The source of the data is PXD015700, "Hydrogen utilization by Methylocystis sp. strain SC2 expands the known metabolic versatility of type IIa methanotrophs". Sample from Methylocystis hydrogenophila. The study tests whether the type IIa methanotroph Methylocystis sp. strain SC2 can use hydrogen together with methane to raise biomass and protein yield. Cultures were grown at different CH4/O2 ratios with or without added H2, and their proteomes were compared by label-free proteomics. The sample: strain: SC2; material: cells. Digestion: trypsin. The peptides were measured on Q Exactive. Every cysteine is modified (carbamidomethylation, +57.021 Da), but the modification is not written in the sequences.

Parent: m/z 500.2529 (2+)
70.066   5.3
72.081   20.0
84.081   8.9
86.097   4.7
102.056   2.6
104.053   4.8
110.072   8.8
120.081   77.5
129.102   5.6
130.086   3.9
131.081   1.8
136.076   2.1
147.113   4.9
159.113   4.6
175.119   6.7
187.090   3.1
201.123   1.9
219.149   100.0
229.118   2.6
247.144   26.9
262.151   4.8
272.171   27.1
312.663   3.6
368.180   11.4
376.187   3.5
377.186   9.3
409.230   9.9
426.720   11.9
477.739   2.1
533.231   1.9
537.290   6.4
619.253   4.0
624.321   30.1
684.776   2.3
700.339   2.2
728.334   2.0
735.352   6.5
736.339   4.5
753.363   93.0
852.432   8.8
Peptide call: FVESQHPR (prob. 99%)
Mods: none
Elemental formula: C44H66N14O13
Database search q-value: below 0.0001
Residues whose order the peaks leave open: none
Annotated peaks:
70.066   5.3 <imm(P)>
72.081   20.0 <imm(V)>
84.081   8.9 <unassigned>
86.097   4.7 <unassigned>
102.056   2.6 <imm(E)>
104.053   4.8 <unassigned>
110.072   8.8 <imm(H)>
120.081   77.5 <imm(F)>
129.102   5.6 <unassigned>
130.086   3.9 <unassigned>
131.081   1.8 <unassigned>
136.076   2.1 <unassigned>
147.113   4.9 <unassigned>
159.113   4.6 <unassigned>
175.119   6.7 <y1>
187.090   3.1 <unassigned>
201.123   1.9 <internal-VE-CO>
219.149   100.0 <a2>
229.118   2.6 <internal-VE>
247.144   26.9 <b2>
262.151   4.8 <unassigned>
272.171   27.1 <y2>
312.663   3.6 <y5 2+>
368.180   11.4 <y6-H2O 2+>
376.187   3.5 <b3>
377.186   9.3 <y6 2+>
409.230   9.9 <y3>
426.720   11.9 <y7 2+>
477.739   2.1 <unassigned>
533.231   1.9 <unassigned>
537.290   6.4 <y4>
619.253   4.0 <unassigned>
624.321   30.1 <y5>
684.776   2.3 <unassigned>
700.339   2.2 <a6>
728.334   2.0 <b6>
735.352   6.5 <y6-H2O>
736.339   4.5 <y6-NH3>
753.363   93.0 <y6>
852.432   8.8 <y7>